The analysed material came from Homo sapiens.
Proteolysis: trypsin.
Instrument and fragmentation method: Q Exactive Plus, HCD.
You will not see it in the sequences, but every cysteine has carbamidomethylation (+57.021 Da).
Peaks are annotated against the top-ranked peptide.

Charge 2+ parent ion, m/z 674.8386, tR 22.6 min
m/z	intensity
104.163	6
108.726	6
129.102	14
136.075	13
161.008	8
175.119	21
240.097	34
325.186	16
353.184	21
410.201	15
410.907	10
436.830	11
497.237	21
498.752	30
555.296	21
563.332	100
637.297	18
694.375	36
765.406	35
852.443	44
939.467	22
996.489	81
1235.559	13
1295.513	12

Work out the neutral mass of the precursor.
Taking the proton mass 1.00728 off the m/z and then multiplying by 2 gives 1347.663 Da.

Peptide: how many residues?
12 residues.

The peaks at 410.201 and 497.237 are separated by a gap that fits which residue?
The interval measures 87.036 and matches serine (S), residue mass 87.032.

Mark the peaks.
* 136.08 = imm Y
* 175.12 = y1
* 240.10 = b2
* 325.19 = a3
* 353.18 = b3
* 410.20 = b4
* 497.24 = b5
* 498.75 = y9^2
* 555.30 = y10^2
* 563.33 = y4
* 637.30 = b7-H2O
* 694.38 = y5
* 765.41 = y6
* 852.44 = y7
* 939.47 = y8
* 996.49 = y9

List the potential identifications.
(-17.03)-QQIGSSAMPYKR
Certainty: 0.99

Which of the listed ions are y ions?
y1, y4, y5, y6, y7, y8, y9 and y10.